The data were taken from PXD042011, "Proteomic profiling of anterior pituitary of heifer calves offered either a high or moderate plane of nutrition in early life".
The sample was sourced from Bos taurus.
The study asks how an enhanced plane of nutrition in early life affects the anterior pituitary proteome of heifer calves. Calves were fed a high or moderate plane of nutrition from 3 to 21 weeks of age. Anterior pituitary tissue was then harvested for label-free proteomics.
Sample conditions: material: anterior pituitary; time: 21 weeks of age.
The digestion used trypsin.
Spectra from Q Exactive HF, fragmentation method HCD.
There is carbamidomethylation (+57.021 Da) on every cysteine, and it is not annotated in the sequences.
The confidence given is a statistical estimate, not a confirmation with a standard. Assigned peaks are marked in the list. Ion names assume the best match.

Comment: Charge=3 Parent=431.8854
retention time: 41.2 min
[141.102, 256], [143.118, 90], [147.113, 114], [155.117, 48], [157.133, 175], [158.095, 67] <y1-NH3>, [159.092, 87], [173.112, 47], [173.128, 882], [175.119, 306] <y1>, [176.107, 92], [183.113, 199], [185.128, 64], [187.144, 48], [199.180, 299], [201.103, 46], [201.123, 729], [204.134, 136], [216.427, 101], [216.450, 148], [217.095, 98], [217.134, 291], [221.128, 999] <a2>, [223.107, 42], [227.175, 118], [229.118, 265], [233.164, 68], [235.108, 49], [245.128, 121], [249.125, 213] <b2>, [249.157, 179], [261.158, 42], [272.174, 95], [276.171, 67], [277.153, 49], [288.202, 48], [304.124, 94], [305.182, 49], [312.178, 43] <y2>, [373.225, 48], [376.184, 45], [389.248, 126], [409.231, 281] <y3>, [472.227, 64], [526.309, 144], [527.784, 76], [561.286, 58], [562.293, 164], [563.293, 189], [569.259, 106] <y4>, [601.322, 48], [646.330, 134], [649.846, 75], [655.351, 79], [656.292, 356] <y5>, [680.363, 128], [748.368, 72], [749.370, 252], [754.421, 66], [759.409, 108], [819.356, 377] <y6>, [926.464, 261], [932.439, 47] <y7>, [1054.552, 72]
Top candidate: TFLLYSCPHR [0.99]
Elemental formula: C59H88N16O15S
Precursor mass error: +0.6 ppm
Matched intensity: 27%
Bonds covered: 8 of 9
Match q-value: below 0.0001
From protein: IgG receptor FcRn large subunit p51 (FCGRT, F6R592)